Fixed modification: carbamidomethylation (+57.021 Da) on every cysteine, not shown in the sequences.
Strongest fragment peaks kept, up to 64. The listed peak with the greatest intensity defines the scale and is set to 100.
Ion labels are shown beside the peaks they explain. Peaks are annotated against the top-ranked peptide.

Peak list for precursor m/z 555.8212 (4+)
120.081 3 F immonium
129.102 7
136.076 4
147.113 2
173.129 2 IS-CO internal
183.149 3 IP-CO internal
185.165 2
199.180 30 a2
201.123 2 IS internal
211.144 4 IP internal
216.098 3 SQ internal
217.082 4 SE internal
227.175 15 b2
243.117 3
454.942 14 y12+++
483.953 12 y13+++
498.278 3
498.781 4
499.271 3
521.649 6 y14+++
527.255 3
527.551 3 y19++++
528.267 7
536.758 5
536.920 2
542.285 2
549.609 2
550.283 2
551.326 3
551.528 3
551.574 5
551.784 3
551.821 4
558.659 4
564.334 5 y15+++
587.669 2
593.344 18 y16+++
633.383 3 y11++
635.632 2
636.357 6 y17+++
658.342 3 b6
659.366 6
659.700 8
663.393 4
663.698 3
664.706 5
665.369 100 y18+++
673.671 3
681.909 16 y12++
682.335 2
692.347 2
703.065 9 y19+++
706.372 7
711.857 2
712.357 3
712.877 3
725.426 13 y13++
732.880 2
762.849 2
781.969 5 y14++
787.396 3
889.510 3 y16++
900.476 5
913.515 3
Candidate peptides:
- IISESQLSPPVIPARRPGFR	90%
Calculated mass: 2219.2539 Da; Error: +0.8 ppm; Intensity explained: 66%; Observed mass: 2219.256 Da

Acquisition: Sample conditions: run type: standard. Ion dissociation was performed by HCD. Sample: chemically synthesised peptides.